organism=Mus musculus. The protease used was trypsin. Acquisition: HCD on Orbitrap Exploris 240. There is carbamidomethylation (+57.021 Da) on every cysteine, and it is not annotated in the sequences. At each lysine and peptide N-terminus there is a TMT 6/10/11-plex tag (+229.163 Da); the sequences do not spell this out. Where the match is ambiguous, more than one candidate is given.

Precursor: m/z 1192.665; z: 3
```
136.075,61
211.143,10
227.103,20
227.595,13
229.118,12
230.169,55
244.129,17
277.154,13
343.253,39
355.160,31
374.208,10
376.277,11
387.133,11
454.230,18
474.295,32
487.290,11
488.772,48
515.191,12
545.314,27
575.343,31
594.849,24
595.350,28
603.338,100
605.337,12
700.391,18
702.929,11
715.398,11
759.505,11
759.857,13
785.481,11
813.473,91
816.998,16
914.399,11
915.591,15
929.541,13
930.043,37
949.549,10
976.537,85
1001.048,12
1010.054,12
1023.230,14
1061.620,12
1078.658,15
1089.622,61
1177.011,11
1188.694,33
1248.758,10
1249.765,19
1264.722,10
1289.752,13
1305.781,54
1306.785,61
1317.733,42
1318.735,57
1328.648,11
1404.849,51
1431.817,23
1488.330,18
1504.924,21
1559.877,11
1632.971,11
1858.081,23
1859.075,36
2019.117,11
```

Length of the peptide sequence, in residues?
It contains 27 residues.

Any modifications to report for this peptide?
No, nothing to report.

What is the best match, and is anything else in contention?
LMEPIYLVEIQCPEQVVGGIYGVLNRK (99%)

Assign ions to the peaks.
[(136.075, "immonium Y"), (211.143, "int(PI)"), (227.103, "int(EP)"), (229.118, "int(VE)"), (230.169, "cleaved tag"), (277.154, "int(IY)"), (343.253, "b1"), (355.160, "int(PEQ)"), (374.208, "int(PIY)"), (376.277, "y1"), (387.133, "int(CPE)"), (454.230, "int(PEQV)"), (474.295, "b2"), (487.290, "int(PIYL)"), (515.191, "int(QCPE)"), (575.343, "a3"), (603.338, "b3"), (700.391, "b4"), (702.929, "y11++"), (715.398, "int(PIYLVE)"), (759.505, "y4"), (785.481, "a5"), (813.473, "b5"), (915.591, "y6"), (929.541, "y15++"), (976.537, "b6"), (1001.048, "y16-NH3++"), (1061.620, "a7"), (1078.658, "y7"), (1089.622, "b7"), (1188.694, "b8"), (1248.758, "y9"), (1305.781, "y10"), (1306.785, "y10 13C"), (1317.733, "b9"), (1318.735, "b9 13C"), (1404.849, "y11"), (1858.081, "y15"), (1859.075, "y15 13C")]

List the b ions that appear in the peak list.
b1, b2, b3, b4, b5, b6, b7, b8 and b9.

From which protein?
Elongation factor 2 (Eef2, P58252), residues 740 to 766.